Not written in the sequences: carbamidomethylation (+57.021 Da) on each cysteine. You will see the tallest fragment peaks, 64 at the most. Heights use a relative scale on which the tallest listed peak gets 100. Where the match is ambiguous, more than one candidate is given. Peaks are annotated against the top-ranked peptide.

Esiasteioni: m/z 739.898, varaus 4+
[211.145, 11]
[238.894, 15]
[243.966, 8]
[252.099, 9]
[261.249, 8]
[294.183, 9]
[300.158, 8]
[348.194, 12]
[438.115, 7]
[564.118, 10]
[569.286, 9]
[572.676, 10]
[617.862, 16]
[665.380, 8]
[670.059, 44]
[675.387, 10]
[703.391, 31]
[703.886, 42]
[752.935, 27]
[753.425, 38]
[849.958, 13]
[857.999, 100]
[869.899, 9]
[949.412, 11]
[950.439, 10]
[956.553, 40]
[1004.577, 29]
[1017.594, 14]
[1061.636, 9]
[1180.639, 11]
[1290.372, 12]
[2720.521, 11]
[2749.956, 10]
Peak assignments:
y10++ 617.862
y12++ 703.391
y13++ 752.935
y15++ 857.999
y18++ 1004.577
y18+++ 670.059
b3 348.194
b9 949.412
int(PL) 211.145
int(PPV) 294.183
y12++ M+1 703.886
Possible identities:
1. SLFASAENEPPVPLVGNWRPPQPIKGR (prob. 60%)

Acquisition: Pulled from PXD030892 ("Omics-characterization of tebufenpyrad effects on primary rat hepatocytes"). Sample origin: Rattus norvegicus. The study examines how the pesticide and mitochondrial complex I inhibitor tebufenpyrad affects liver cells using proteomics. Primary rat hepatocytes were exposed for 24 hours to tebufenpyrad or a DMSO solvent control in triplicate, and both cell lysates and culture media (secretome) were analysed. Cells lysed in IP lysis buffer; media proteins acetone-precipitated; urea denaturation, TCEP reduction, iodoacetamide alkylation, trypsin digestion, C18 tip desalting; LC-MS/MS on Q Exactive. The sample: treatment: vehicle (DMSO); dose: 0 µM (1% DMSO); time: 24 h. Protein digestion was performed with trypsin. Source instrument: Q Exactive.